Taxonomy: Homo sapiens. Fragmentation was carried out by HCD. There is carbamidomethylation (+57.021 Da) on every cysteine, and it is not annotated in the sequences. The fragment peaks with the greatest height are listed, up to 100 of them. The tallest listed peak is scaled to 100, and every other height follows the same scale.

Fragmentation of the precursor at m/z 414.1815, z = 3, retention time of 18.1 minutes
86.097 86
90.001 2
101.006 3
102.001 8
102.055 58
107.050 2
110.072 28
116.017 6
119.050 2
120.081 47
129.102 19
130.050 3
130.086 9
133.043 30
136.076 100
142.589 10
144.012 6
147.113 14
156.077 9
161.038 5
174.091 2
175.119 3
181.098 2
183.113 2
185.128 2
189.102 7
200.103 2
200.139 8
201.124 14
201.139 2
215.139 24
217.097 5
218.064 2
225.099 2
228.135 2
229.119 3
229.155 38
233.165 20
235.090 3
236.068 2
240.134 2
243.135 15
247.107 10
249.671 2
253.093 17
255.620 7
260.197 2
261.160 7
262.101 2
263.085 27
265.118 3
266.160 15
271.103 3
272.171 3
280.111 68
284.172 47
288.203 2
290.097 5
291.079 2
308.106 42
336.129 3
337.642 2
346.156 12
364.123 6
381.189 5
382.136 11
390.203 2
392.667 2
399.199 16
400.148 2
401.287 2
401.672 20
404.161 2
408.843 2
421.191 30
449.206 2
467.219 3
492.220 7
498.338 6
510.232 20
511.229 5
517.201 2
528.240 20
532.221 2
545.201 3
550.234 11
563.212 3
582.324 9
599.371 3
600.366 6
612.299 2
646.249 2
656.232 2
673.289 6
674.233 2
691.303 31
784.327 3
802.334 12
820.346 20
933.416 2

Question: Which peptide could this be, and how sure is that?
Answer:
#1 CFLEYEDHK: very strong

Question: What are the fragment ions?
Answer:
| m/z | ion |
|---|---|
| 86.10 | Imm-L/I |
| 102.06 | Imm-E |
| 110.07 | Imm-H |
| 120.08 | Imm-F |
| 129.10 | y1-H2O+ |
| 130.09 | y1-NH3+ |
| 133.04 | a1+ |
| 136.08 | Imm-Y |
| 142.59 | y2++ |
| 147.11 | y1+ |
| 200.10 | y3++ |
| 215.14 | int LE-CO |
| 225.10 | int DH-CO |
| 233.17 | int FL-CO |
| 243.14 | int LE |
| 253.09 | int DH |
| 255.62 | y4-H2O++ |
| 261.16 | int FL |
| 266.16 | y2-H2O+ |
| 280.11 | a2+ |
| 284.17 | y2+ |
| 290.10 | b2-H2O+ |
| 308.11 | b2+ |
| 337.64 | y5-NH3++ |
| 346.16 | y5++ |
| 364.12 | int EDH-H2O |
| 381.19 | y3-H2O+ |
| 382.14 | int EDH |
| 390.20 | int FLE |
| 399.20 | y3+ |
| 401.67 | y6-H2O++ |
| 421.19 | b3+ |
| 467.22 | y7++ |
| 510.23 | y4-H2O+ |
| 528.24 | y4+ |
| 532.22 | b4-H2O+ |
| 545.20 | int YEDH |
| 550.23 | b4+ |
| 673.29 | y5-H2O+ |
| 691.30 | y5+ |
| 802.33 | y6-H2O+ |
| 820.35 | y6+ |

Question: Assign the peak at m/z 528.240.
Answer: m/z 528.240 is identified as y4+, representing the last 4 residues (EDHK), charge 1+.

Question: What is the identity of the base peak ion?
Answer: m/z: 136.076 | Ion: Imm-Y | Description: the immonium ion of tyrosine

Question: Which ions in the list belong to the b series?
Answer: b2, b3 and b4.